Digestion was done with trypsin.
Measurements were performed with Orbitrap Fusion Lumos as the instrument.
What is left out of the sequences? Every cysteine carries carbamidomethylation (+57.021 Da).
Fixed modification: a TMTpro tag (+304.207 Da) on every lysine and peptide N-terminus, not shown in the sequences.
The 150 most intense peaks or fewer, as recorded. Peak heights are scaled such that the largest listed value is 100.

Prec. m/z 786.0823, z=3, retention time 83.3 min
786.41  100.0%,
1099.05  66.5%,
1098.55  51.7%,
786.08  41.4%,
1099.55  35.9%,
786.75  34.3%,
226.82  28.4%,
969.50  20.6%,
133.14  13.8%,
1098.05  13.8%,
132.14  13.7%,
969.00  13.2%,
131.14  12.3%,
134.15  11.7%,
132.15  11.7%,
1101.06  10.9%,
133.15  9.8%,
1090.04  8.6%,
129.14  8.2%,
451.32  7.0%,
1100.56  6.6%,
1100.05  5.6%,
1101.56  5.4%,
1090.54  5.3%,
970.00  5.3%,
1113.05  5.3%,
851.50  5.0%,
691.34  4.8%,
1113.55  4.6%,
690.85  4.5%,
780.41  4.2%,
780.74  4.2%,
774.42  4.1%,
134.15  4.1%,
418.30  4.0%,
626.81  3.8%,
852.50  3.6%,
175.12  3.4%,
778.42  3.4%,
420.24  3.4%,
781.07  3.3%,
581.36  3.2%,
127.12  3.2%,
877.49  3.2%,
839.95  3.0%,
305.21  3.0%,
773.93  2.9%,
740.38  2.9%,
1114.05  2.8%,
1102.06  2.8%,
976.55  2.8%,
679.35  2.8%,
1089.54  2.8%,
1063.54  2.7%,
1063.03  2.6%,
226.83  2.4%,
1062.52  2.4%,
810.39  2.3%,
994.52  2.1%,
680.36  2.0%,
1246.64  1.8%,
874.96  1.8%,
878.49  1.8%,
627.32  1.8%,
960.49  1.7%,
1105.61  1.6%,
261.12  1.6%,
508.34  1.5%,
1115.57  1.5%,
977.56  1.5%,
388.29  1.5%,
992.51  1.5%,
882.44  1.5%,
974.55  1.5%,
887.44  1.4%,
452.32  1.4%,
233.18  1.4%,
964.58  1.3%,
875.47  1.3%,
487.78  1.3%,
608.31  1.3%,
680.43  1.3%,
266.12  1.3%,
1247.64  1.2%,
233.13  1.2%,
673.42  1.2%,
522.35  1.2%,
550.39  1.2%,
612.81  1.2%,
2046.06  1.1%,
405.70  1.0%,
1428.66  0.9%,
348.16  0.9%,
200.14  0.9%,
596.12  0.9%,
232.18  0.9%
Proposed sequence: no reliable match